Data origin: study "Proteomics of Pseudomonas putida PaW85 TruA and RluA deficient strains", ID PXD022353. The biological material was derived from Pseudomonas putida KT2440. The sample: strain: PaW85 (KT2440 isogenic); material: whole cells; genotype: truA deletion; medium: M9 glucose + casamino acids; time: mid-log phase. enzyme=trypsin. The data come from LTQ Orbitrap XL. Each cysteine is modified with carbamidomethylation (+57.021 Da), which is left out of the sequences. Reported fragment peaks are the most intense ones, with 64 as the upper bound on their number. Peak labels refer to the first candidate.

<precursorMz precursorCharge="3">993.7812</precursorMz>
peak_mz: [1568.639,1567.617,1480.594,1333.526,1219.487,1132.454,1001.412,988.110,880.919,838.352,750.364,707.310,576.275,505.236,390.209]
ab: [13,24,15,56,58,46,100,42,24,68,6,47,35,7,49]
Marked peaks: y4+ at 390.209, y5+ at 505.236, y6+ at 576.275, y7+ at 707.310, b13++ at 750.364, y8+ at 838.352, b15++ at 880.919, p-NH3+++ at 988.110, y9+ at 1001.412, y10+ at 1132.454, y11+ at 1219.487, y12+ at 1333.526, y13+ at 1480.594, y14+ at 1567.617
Proposed peptides:
- VIDREGKEVEQESFNSMYMMADSGAR, probability 90%
Mods: none
Chemical formula: C123H195N35O45S3
Theoretical neutral mass: 2978.3208 Da
Precursor mass error: +0.3 ppm
Share of listed intensity explained: 98%
Organism: Pseudomonas putida
Order not shown by the fragments: V1-E12, S23-R26